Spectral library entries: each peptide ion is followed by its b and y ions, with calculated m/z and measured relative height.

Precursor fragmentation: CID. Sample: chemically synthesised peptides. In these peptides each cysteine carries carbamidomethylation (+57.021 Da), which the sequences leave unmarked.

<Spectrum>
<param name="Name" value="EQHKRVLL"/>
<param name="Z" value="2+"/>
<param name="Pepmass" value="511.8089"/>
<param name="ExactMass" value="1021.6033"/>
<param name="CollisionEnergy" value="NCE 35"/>
<mz_array>778.432 765.509 679.363 628.450 523.262 500.355 447.288 446.262 395.167 389.720 383.258 258.108 245.186</mz_array>
<intensity_array>7.6 32.1 5.7 32.1 1.9 26.4 22.6 100.0 11.3 7.6 77.3 5.7 5.7</intensity_array>
<annotation>"b6" "y6" "b5" "y5" "b4" "y4" "y7++" "b7++" "b3" "b6++" "y6++" "b2" "y2"</annotation>
</Spectrum>

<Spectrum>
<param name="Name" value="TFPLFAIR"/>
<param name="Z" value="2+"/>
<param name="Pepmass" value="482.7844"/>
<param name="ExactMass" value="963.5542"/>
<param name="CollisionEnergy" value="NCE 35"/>
<mz_array>716.445 506.309 459.260 359.240 249.123</mz_array>
<intensity_array>60.0 3.0 1.0 100.0 20.0</intensity_array>
<annotation>"y6" "y4" "b4" "y3" "b2"</annotation>
</Spectrum>

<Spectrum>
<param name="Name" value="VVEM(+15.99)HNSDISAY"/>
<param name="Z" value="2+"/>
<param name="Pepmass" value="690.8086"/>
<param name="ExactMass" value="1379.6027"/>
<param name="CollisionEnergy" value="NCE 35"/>
<mz_array>1199.536 1182.473 1128.499 1053.431 1041.467 928.383 906.395 813.356 726.324 655.293 641.274 612.281 600.272 591.740 568.261 564.753 521.237 464.695 453.234 340.150 253.118</mz_array>
<intensity_array>11.0 8.0 25.0 3.0 100.0 15.0 1.0 6.0 3.0 2.0 2.0 2.0 61.0 45.0 16.0 19.0 11.0 4.0 5.0 26.0 13.0</intensity_array>
<annotation>"b11" "y10" "b10" "y9" "b9" "b8" "y8" "b7" "b6" "y6" "y11++" "b5" "b11++" "y10++" "y5" "b10++" "b9++" "b8++" "y4" "y3" "y2"</annotation>
</Spectrum>

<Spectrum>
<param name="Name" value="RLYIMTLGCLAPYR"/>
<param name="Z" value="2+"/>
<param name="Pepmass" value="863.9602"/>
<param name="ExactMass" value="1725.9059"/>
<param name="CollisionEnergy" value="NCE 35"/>
<mz_array>1570.812 1552.802 1457.728 1294.665 1292.685 1221.648 1181.581 1108.564 1050.540 949.492 948.534 891.512 836.408 785.910 779.387 778.428 776.904 729.368 695.373 677.380 646.846 619.356 611.328 591.294 554.786 546.340 506.272 475.250 474.770 446.260 435.235 433.256 418.708</mz_array>
<intensity_array>42.8 28.6 25.7 28.6 100.0 22.9 37.1 17.1 22.9 20.0 8.6 17.1 65.7 14.3 31.4 28.6 11.4 11.4 5.7 14.3 8.6 17.1 2.9 8.6 14.3 8.6 20.0 8.6 8.6 2.9 22.9 8.6 37.1</intensity_array>
<annotation>"y13" "b13" "y12" "y11" "b11" "b10" "y10" "b9" "y9" "y8" "b8" "b7" "y7" "y13++" "y6" "b6" "b13++" "y12++" "b12++" "b5" "b11++" "y5" "b10++" "y10++" "b9++" "b4" "y4" "y8++" "b8++" "b7++" "y3" "b3" "y7++"</annotation>
</Spectrum>

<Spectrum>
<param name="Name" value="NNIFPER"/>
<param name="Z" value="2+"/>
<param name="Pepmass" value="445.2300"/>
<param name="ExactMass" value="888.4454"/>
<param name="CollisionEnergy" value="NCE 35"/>
<mz_array>661.367 548.283 489.246 401.214 388.208 342.177 331.187 229.093</mz_array>
<intensity_array>38.0 100.0 12.0 34.0 4.0 60.0 1.0 31.0</intensity_array>
<annotation>"y5" "y4" "b4" "y3" "y6++" "b3" "y5++" "b2"</annotation>
</Spectrum>

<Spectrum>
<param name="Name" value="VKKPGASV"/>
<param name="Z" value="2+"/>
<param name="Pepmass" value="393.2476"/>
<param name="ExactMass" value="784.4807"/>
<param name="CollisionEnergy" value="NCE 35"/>
<mz_array>686.420 668.409 581.377 558.325 453.318 430.230 356.266 343.713 334.708 228.171 205.118</mz_array>
<intensity_array>20.0 6.0 6.0 100.0 1.0 29.0 12.0 57.0 19.0 19.0 5.0</intensity_array>
<annotation>"y7" "b7" "b6" "y6" "b4" "y5" "b3" "y7++" "b7++" "b2" "y2"</annotation>
</Spectrum>

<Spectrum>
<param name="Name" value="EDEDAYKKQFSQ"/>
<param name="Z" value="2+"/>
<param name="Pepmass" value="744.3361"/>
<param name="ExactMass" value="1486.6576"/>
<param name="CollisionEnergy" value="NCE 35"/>
<mz_array>1341.596 1254.564 1114.553 1107.495 999.526 979.437 928.489 851.342 765.425 723.247 679.815 671.302 637.330 627.786 622.301 560.183 557.780 554.251 509.235 500.267 490.222 489.146 464.748 426.175 381.177 374.119 245.077 234.108</mz_array>
<intensity_array>12.1 9.1 8.1 8.1 19.2 6.1 25.2 4.0 28.3 15.1 39.4 64.6 30.3 12.1 100.0 6.1 22.2 3.0 5.1 19.2 1.0 3.0 3.0 2.0 6.1 4.0 4.0 5.1</intensity_array>
<annotation>"b11" "b10" "y9" "b9" "y8" "b8" "y7" "b7" "y6" "b6" "y11++" "b11++" "y5" "b10++" "y10++" "b5" "y9++" "b9++" "y4" "y8++" "b8++" "b4" "y7++" "b7++" "y3" "b3" "b2" "y2"</annotation>
</Spectrum>

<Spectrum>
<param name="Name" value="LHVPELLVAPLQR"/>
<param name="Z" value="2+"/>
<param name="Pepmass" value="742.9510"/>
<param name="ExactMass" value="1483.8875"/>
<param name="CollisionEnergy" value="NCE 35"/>
<mz_array>1234.752 1135.683 972.588 909.588 901.551 802.482 796.504 689.398 686.409 683.420 617.880 584.352 576.314 568.345 513.314 350.219 251.150</mz_array>
<intensity_array>15.0 100.0 15.0 2.0 11.0 7.0 6.0 4.0 4.0 8.0 7.0 14.0 1.0 1.0 18.0 40.0 17.0</intensity_array>
<annotation>"y11" "y10" "b9" "y8" "b8" "b7" "y7" "b6" "y12++" "y6" "y11++" "y5" "b5" "y10++" "y4" "b3" "b2"</annotation>
</Spectrum>

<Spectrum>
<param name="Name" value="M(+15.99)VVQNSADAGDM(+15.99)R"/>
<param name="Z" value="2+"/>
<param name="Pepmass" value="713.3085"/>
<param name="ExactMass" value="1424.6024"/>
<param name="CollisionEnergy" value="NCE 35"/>
<mz_array>1278.574 1251.498 1179.506 1104.463 1080.438 989.436 952.379 932.414 861.377 838.336 751.304 746.350 680.267 675.313 639.791 590.257 588.281 565.240 540.722 494.203 476.693 474.238 437.181 346.180 322.154 247.111</mz_array>
<intensity_array>2.1 5.3 71.3 28.7 100.0 7.4 95.8 30.9 42.6 71.3 47.9 13.8 61.7 21.3 1.1 31.9 24.5 78.7 5.3 69.1 3.2 26.6 10.6 66.0 31.9 22.3</intensity_array>
<annotation>"y12" "b12" "y11" "b11" "y10" "b10" "y9" "b9" "b8" "y8" "y7" "b7" "y6" "b6" "y12++" "y11++" "b5" "y5" "y10++" "y4" "y9++" "b4" "y3" "b3" "y2" "b2"</annotation>
</Spectrum>